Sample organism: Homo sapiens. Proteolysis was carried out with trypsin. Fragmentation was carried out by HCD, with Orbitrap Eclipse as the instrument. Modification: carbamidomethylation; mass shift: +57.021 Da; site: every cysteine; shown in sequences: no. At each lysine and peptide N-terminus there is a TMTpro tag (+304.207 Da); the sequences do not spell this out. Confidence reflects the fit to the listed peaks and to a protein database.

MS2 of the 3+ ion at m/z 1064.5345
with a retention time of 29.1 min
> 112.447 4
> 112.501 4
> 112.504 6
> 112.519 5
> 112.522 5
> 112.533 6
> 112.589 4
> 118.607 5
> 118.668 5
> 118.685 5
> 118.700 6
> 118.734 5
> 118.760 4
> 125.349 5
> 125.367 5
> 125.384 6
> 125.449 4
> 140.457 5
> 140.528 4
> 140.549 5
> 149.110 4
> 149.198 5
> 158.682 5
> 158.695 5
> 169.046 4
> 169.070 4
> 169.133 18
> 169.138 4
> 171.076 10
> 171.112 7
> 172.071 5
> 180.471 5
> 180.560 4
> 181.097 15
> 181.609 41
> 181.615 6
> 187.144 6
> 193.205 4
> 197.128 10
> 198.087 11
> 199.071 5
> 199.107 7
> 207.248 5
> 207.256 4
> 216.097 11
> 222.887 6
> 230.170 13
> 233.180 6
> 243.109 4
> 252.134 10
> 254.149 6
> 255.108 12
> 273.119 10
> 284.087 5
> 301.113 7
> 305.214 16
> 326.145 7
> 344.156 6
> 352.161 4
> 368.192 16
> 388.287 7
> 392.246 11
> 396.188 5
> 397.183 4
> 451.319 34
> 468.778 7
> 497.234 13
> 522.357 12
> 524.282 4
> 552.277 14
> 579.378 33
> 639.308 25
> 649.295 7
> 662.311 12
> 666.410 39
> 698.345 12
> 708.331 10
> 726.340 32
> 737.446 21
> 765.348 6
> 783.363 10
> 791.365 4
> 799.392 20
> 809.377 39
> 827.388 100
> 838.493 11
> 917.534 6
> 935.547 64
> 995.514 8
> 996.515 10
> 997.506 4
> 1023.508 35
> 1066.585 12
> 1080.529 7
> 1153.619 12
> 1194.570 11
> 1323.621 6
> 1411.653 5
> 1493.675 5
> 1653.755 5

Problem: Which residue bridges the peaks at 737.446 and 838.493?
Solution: The distance between the peaks is 101.047, which fits the residue mass of threonine (T), 101.048.

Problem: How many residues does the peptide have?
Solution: 27 residues long.

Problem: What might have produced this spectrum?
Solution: SCSSTPVGNESTAAGNTISMPTASGAK (99%)

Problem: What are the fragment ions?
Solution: y1 (451.319) | y2 (522.357) | y3 (579.378) | y4 (666.410) | y5 (737.446) | y6 (838.493) | y7 (935.547) | y8 (1066.585) | y9 (1153.619) | b1 (392.246) | b2 (552.277) | b3 (639.308) | b4 (726.340) | b5 (827.388) | b7 (1023.508) | b8 (1080.529) | b9 (1194.570) | b10 (1323.621) | b14 (1653.755) | y7-H2O (917.534) | b4-H2O (708.331) | b5-H2O (809.377) | b12-H2O (1493.675) | a2 (524.282) | a4 (698.345) | a5 (799.392) | a7 (995.514) | internal PV-CO (169.133) | internal TP-CO (171.112) | internal GN (172.071) | internal TP-H2O (181.097) | internal PV (197.128) | internal NT-H2O (198.087) | internal TP (199.107) | internal NT (216.097) | internal AGN (243.109) | internal PVG (254.149) | internal GNT-H2O (255.108) | internal GNT (273.119) | internal GNE (301.113) | internal AGNT (344.156) | internal PVGN (368.192) | internal PVGNE (497.234) | tag ion (305.214) | a7 iso1 (996.515)

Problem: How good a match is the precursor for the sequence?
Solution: Theoretical m/z = 1064.5317, thus error = +2.7 ppm.

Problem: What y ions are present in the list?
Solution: y1, y2, y3, y4, y5, y6, y7, y8 and y9.

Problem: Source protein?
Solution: Zinc finger protein castor homolog 1 (CASZ1, Q86V15), residues 1374 to 1400.

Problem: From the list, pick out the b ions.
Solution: b1, b2, b3, b4, b5, b7, b8, b9, b10 and b14.